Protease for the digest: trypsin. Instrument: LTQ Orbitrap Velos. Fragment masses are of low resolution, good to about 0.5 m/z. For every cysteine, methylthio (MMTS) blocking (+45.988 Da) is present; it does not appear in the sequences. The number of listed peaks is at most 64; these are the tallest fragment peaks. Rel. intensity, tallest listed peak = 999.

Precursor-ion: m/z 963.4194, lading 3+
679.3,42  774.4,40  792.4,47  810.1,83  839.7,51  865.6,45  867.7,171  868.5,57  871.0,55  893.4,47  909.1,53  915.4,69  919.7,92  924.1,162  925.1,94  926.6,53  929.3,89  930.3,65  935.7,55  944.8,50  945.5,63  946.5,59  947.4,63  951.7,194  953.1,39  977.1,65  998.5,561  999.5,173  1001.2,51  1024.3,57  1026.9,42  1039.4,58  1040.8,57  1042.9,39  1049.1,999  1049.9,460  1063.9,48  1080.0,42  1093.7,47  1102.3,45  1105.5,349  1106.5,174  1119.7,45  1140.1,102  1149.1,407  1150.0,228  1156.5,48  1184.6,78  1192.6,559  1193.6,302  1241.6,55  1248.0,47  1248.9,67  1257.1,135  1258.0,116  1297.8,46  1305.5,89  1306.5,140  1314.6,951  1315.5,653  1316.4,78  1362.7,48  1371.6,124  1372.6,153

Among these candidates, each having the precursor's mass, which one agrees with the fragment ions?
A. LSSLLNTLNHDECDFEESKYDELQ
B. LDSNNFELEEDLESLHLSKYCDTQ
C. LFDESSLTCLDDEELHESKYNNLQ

Option C. Counting the matched b and y ions gives 7 for A, 4 for B and 17 for C.

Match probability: 90%
Fragment assignments: 810.1 = y13++, 867.7 = y14++ +D, 924.1 = y15++ +L, 998.5 = y16++ +C, 1049.1 = y17++ +T, 1105.5 = y18++ +L, 1149.1 = y19++ +S, 1192.6 = y20++ +S, 1257.1 = y21++ +E, 1314.6 = y22++ +D, 679.3 = b6, 792.4 = b7 +L, 893.4 = b8 +T, 947.4 = b16++, 1119.7 = b19++ +ESK, 1371.6 = b23++, 1140.1 = y19-H2O++, 1305.5 = y22-H2O++, 774.4 = b7-H2O